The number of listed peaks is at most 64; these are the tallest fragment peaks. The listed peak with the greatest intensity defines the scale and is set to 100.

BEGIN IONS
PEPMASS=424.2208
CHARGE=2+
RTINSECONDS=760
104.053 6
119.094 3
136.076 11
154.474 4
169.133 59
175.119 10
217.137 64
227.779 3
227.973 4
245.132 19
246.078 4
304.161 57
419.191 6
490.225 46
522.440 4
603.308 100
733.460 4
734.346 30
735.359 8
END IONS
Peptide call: LMIADER, 99%
Molecular formula: C35H62N10O12S
Theoretical neutral mass: 846.4269 Da
Intensity explained: 77%
Species: Eubacterium maltosivorans
Measured neutral mass: 846.427 Da
Peak identities: imm. M at 104.05, y(1) at 175.12, a(2) at 217.14, b(2) at 245.13, y(2) at 304.16, y(3) at 419.19, y(4) at 490.23, y(5) at 603.31, y(6) at 734.35

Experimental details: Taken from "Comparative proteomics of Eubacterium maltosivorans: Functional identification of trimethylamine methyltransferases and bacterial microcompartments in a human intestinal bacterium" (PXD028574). The sample was obtained from Eubacterium maltosivorans. Conditions of this sample: material: cells; medium: basal medium with 2.5 g/L peptone and 2.5 g/L yeast extract; time: late exponential phase. The protein sample was treated with trypsin for digestion. MS2 spectra: HCD, acquired on Orbitrap Exploris 480.